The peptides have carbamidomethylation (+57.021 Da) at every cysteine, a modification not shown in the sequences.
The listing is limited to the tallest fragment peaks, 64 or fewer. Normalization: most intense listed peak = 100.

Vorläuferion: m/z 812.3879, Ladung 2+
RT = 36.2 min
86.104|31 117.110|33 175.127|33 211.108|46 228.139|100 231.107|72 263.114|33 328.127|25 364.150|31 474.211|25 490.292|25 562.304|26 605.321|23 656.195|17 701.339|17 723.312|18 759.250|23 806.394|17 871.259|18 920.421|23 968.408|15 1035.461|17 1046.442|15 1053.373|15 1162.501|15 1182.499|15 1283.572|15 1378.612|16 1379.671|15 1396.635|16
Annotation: 211.108: b2-NH3 | 228.139: b2 | 364.150: int(TFD) | 490.292: y4 | 605.321: y5 | 806.394: y7 | 920.421: y8 | 1035.461: y9 | 1182.499: y10 | 1283.572: y11 | 1378.612: y12-H2O | 1379.671: y12-NH3 | 1396.635: y12
Shortlist: {"VQITFDNNSDTEIK": "high"}
Modifications: none
Calculated monoisotopic mass: 1622.7788 Da
Mass error: -10.8 ppm
Matched intensity: 45%
Backbone bonds with an ion: 8 of 13
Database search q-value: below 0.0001
Stretches of unproven order: V1-Q2, N8-S9, T11-K14

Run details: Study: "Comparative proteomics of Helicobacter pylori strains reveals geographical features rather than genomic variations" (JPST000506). Experimental condition: organism: Helicobacter pylori. Protease: trypsin.